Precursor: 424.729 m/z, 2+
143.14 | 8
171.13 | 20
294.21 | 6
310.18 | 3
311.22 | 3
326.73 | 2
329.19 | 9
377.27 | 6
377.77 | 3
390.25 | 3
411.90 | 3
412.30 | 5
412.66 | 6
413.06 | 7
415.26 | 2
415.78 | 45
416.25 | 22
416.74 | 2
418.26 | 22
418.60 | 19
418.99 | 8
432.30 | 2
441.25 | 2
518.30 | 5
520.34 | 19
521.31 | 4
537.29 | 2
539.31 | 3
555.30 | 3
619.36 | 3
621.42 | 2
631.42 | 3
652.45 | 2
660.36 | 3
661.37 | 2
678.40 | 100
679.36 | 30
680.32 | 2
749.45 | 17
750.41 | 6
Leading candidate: VAGTPEFK (confident)
Mods: none; Formula: C39H61N9O12; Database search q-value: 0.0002; Protein match: Serine hydroxymethyltransferase (glyA, B7GTL3); Protein positions: 286-293; Organism: Bifidobacterium longum; Neutral mass: 847.443 Da; Order not fixed by the main ion series: P5-E6, F7-K8
Labelled peaks:
294.21	y2 +FK
520.34	y4 +PE
621.42	y5 +T
678.40	y6 +G
749.45	y7 +A
171.13	b2 +VA
329.19	b4 +GT
555.30	b6 +PE
660.36	y6-18
537.29	b6-18
143.14	a2
415.78	parent-18^2
521.31	y4+i
679.36	y6+i
750.41	y7+i

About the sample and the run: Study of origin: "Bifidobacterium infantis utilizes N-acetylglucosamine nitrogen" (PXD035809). Species in the dataset: Bifidobacterium longum subsp. infantis and Bifidobacterium longum subsp. infantis ATCC 15697 = JCM 1222 = DSM 20088. Recorded for this sample: strain: ATCC 15697 (UMA 272); material: cells; medium: modified MRS with L-cysteine 0.03% only; time: mid-exponential phase. Proteolysis: trypsin. Analysis was carried out on Orbitrap Fusion. Fragment m/z values are accurate only to about 0.5.